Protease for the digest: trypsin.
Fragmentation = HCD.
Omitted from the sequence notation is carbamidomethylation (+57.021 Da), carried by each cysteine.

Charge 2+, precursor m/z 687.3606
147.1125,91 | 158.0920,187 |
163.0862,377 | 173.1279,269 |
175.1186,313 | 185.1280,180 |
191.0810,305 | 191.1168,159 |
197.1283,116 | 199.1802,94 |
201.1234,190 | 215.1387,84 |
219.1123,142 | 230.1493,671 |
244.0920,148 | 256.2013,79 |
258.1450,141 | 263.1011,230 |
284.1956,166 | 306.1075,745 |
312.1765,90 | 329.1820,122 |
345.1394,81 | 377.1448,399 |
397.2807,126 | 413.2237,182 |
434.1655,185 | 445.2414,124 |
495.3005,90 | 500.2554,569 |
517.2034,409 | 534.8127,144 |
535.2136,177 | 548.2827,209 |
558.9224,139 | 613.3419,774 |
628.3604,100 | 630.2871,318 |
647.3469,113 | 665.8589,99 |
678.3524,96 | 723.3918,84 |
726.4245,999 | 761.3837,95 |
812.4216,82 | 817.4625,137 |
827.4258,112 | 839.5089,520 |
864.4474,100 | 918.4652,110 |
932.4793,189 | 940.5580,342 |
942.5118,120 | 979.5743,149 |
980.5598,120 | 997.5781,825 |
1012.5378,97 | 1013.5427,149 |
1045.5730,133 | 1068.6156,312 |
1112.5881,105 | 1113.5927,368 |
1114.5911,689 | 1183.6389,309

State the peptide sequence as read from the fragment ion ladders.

Precursor m/z = 687.3606, charge = 2+, neutral mass = 1372.707 Da.

y series, C-terminal end first, starting from the mass of water plus a proton (19.018):
y1 175.1186: +156.1008 = R
y2 312.1765: +137.0579 = H
y3 413.2237: +101.0472 = T
y4 500.2554: +87.0317 = S
y5 613.3419: +113.0865 = L/I
y6 726.4245: +113.0826 = L/I
y7 839.5089: +113.0844 = L/I
y8 940.5580: +101.0491 = T
y9 997.5781: +57.0201 = G
y10 1068.6156: +71.0375 = A
y11 1183.6389: +115.0233 = D
Going from the last y ion to the whole peptide (MH+): 190.08 = F with the terminal +43.01

The b series goes from the N-terminus, and its starting value is a proton (1.007):
b1 191.0810: +190.0737 = F with the terminal +43.01
b2 306.1075: +115.0265 = D
b3 377.1448: +71.0373 = A
b4 434.1655: +57.0207 = G
b5 535.2136: +101.0481 = T
b7 761.3837: +226.1701 = tentatively L/I + L/I

The peptide comes out as [+43.0058]-FDAGTLLLSTHR, calculated mass 1372.710 Da. Note that the steps do not separate L from I.

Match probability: 0.99
Peak identities: 726.4245 (y6) | 997.5781 (y9) | 613.3419 (y5) | 306.1075 (b2) | 500.2554 (y4) | 839.5089 (y7) | 517.2034 (b5-H2O) | 377.1448 (b3) | 163.0862 (a1) | 940.5580 (y8) | 630.2871 (b6-H2O) | 175.1186 (y1) | 1068.6156 (y10) | 1183.6389 (y11) | 191.0810 (b1) | 173.1279 (internal LS-CO) | 201.1234 (internal LS) | 158.0920 (y1-NH3) | 434.1655 (b4) | 413.2237 (y3) | 535.2136 (b5) | 979.5743 (y9-H2O) | 244.0920 (internal DAG) | 534.8127 (y10²⁺) | 980.5598 (y9-NH3) | 197.1283 (internal TL-H2O) | 678.3524 (prec-H2O²⁺) | 761.3837 (b7) | 312.1765 (y2) | 215.1387 (internal TL) | 345.1394 (internal DAGT)